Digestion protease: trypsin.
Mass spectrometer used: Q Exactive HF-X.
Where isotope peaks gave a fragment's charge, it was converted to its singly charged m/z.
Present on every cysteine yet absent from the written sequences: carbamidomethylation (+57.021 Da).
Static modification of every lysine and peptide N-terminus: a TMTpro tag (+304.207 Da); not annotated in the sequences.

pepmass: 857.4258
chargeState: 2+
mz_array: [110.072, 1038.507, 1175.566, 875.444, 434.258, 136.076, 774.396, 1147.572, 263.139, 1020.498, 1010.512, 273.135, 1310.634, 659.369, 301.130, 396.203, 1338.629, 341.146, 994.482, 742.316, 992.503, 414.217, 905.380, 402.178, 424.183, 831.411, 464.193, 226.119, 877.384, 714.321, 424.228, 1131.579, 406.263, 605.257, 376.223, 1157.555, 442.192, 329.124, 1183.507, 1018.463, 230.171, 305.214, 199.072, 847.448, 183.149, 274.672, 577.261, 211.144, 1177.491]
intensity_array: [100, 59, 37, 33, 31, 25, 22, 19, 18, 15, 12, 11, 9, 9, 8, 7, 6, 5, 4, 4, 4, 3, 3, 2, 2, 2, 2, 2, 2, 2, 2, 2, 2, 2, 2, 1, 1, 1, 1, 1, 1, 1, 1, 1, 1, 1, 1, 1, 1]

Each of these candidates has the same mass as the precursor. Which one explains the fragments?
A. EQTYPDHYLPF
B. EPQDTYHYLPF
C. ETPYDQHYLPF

(B)

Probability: 99%
Peak identities:
- 110.072: Imm-H
- 136.076: Imm-Y
- 183.149: internal LP-CO
- 211.144: internal LP
- 226.119: internal PQ
- 263.139: y2
- 273.135: internal YH-CO
- 301.130: internal YH
- 305.214: intact tag
- 341.146: internal PQD
- 376.223: y3
- 402.178: internal TYH
- 406.263: a1
- 414.217: internal HYL
- 434.258: b1
- 442.192: internal PQDT
- 464.193: internal YHY
- 605.257: internal PQDTY
- 659.369: b3
- 742.316: internal PQDTYH
- 774.396: b4
- 847.448: a5
- 875.444: b5
- 1010.512: a6
- 1020.498: b6-H2O
- 1038.507: b6
- 1147.572: a7
- 1157.555: b7-H2O
- 1175.566: b7
- 1310.634: a8
- 1338.629: b8